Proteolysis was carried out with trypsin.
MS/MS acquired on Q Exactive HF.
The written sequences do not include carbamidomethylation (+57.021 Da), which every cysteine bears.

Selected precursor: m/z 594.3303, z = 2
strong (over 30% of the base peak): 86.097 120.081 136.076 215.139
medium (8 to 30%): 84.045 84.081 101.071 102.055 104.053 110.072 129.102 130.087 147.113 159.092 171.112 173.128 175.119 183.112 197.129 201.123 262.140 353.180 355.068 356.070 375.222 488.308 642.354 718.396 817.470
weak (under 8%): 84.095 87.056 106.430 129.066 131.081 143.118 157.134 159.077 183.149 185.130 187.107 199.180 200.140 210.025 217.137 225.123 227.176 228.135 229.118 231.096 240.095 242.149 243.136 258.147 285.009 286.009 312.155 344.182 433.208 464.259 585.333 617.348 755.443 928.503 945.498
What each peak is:
147.113 y1 +K
262.140 y2 +D
375.222 y3 +L
488.308 y4 +L
617.348 y5 +E
718.396 y6 +T
817.470 y7 +V
243.136 b2 +EI
129.102 y1-18
130.087 y1-17
928.503 y8-17
464.259 y8-18^2
225.123 b2-18
353.180 b3-18
102.055 a1
215.139 a2
585.333 prec-18^2
173.128 VT-28 internal
183.112 VT-18 internal
199.180 LL-28 internal
200.140 QV-28 internal
201.123 VT internal
227.176 LL internal
228.135 QV internal
229.118 LD internal
231.096 TE internal
242.149 IQ internal
344.182 TEL internal
84.045 immonium E-18
84.081 immonium K-17
86.097 immonium L/I
101.071 immonium Q
Candidate sequences:
#1 EIQVTELLDK [confident, 99%]
Elemental formula: C52H90N12O19
Calculated mass: 1186.6445 Da
Error: +1.3 ppm
Explained intensity: 63%
Cleavages seen: 8 of 9
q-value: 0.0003
Measured neutral mass: 1186.646 Da
Order taken from the database: E1-I2